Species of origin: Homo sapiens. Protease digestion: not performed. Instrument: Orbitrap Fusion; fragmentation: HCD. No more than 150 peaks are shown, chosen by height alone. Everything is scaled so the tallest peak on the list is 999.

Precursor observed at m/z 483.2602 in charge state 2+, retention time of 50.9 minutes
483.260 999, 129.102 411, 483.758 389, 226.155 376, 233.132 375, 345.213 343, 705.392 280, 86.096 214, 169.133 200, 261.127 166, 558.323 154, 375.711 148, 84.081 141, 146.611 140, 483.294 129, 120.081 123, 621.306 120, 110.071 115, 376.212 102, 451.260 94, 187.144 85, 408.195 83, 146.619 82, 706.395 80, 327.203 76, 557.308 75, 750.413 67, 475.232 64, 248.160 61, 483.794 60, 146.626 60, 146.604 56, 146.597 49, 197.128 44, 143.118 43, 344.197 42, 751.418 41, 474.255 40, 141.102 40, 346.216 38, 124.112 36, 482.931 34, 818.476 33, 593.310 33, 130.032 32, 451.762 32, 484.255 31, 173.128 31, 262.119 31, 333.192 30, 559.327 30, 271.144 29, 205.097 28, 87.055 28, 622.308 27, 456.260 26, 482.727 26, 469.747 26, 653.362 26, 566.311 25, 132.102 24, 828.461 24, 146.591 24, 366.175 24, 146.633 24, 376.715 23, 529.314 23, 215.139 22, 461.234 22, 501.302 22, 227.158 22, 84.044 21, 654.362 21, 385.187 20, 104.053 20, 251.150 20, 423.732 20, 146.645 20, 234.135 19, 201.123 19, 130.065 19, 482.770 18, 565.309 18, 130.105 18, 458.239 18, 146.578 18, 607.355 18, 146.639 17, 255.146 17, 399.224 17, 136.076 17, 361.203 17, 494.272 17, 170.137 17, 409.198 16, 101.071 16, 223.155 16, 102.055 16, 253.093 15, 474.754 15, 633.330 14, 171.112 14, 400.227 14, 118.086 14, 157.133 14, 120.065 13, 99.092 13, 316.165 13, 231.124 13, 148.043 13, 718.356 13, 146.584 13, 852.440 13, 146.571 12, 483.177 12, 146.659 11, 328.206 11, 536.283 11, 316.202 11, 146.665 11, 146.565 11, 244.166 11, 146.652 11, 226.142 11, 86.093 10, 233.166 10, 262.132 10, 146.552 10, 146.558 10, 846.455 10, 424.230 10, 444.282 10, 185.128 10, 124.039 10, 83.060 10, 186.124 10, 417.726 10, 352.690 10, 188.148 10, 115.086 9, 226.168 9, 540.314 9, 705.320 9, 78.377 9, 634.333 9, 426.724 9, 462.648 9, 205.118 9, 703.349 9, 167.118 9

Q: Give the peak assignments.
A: 120.065 = y1 +T | 248.160 = y2 +K | 345.213 = y3 +P | 444.282 = y4 +V | 501.302 = y5 +G | 558.323 = y6 +G | 705.392 = y7 +F | 818.476 = y8 +L | 261.127 = b2 +M[Oxidation]L | 408.195 = b3 +F | 621.306 = b6 +GGV | 718.356 = b7 +P | 846.455 = b8 +K | 423.732 = b8 2+ | 102.055 = y1-H2O | 327.203 = y3-H2O | 540.314 = y6-H2O | 344.197 = y7-H2O 2+ | 197.128 = b2-CH4SO | 458.239 = b5-CH4SO | 557.308 = b6-CH4SO | 654.362 = b7-CH4SO | 233.132 = a2 | 593.310 = a6 | 451.260 = p-CH4SO 2+ | 474.255 = p-H2O 2+ | 483.260 = p 2+ | 262.119 = FGG internal | 84.081 = imm(K-NH3) | 86.096 = imm(L/I) | 104.053 = imm(M) | 120.081 = imm(F) | 234.135 = a2 M+1 | 262.132 = b2 M+1 | 328.206 = y3-H2O M+1 | 346.216 = y3 M+1 | 409.198 = b3 M+1 | 424.230 = b8 2+ M+1 | 451.762 = p-CH4SO 2+ M+1 | 474.754 = p-H2O 2+ M+1 | 483.758 = p 2+ M+1 | 484.255 = p 2+ M+2 | 559.327 = y6 M+1 | 622.308 = b6 M+1 | 706.395 = y7 M+1

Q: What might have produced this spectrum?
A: M[Oxidation]LFGGVPKT
Reliability: 99%

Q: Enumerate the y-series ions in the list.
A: y1, y2, y3, y4, y5, y6, y7 and y8.

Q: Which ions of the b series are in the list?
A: b2, b3, b6, b7 and b8.

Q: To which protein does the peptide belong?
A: DNA replication licensing factor MCM6 (MCM6, Q14566), residues 371 to 379.

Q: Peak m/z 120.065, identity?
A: The ion at m/z 120.065 is y1, corresponding to the last residue (T), charge 1+.